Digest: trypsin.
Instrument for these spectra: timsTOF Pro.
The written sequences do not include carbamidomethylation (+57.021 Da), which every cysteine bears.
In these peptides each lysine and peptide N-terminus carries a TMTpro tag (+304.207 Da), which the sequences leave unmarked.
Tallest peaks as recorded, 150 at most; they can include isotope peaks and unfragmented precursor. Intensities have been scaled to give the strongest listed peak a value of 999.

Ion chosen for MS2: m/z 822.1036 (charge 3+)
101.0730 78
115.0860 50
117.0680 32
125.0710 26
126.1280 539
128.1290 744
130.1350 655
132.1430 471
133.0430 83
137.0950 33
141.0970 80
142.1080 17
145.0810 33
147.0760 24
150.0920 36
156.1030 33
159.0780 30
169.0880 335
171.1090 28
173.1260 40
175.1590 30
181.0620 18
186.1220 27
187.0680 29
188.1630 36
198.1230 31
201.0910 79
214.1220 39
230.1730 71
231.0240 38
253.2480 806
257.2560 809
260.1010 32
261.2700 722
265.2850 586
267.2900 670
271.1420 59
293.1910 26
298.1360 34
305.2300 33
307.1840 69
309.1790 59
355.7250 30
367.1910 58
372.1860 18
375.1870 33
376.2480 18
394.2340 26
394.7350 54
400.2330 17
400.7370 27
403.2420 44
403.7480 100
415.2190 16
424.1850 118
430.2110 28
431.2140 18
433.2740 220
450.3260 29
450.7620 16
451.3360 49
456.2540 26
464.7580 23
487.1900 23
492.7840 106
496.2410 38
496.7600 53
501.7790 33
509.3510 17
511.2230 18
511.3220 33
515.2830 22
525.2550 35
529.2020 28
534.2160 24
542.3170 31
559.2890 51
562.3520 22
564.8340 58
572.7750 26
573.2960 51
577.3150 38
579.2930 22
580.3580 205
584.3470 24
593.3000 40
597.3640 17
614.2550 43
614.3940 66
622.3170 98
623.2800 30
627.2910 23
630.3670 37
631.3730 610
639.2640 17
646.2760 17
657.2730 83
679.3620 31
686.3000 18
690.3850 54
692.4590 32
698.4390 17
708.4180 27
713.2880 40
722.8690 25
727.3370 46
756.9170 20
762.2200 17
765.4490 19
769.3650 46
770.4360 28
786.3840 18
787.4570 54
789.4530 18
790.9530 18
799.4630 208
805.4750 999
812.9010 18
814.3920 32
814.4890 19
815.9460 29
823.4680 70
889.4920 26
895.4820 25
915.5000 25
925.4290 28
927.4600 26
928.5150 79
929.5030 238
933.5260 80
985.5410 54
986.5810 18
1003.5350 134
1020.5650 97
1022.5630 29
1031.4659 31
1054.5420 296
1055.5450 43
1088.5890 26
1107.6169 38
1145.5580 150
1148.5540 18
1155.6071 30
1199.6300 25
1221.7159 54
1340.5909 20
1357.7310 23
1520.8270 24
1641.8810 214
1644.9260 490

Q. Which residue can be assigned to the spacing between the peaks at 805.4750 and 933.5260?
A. The spacing of 128.0510 matches glutamine (Q), whose residue mass is 128.0586.

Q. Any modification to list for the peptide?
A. No.

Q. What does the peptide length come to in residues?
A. Its length is 17 residues.

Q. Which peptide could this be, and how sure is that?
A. QPTPAEGCVLSSQPQEK (prob. 99%)

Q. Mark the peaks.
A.
| m/z | ion |
|---|---|
| 805.4750 | y4 |
| 128.1290 | tag reporter |
| 130.1350 | tag reporter |
| 631.3730 | b3 |
| 126.1280 | tag reporter |
| 132.1430 | tag reporter |
| 433.2740 | b1 |
| 799.4630 | b5 |
| 580.3580 | y2 |
| 1145.5580 | b8 |
| 1003.5350 | y6-17 |
| 1020.5650 | y6 |
| 133.0430 | immonium C(cam) |
| 933.5260 | y5 |
| 928.5150 | b6 |
| 787.4570 | y4-18 |
| 985.5410 | b7 |
| 394.7350 | y4-17^2 |
| 403.2420 | y4^2 |
| 496.2410 | int. PTPAE |
| 1107.6169 | y7 |
| 501.7790 | y6-18^2 |
| 430.2110 | int. GCVL |
| 708.4180 | y3 |
| 394.2340 | y4-18^2 |
| 1357.7310 | b10 |
| 562.3520 | y2-18 |

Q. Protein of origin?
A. Transforming growth factor beta receptor type 3 (Tgfbr3, G3HEB6), residues 215 to 231.

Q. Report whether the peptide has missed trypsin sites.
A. There are none.

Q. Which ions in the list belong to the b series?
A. b1, b3, b5, b6, b7, b8 and b10.

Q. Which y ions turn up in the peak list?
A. y2, y3, y4, y5, y6 and y7.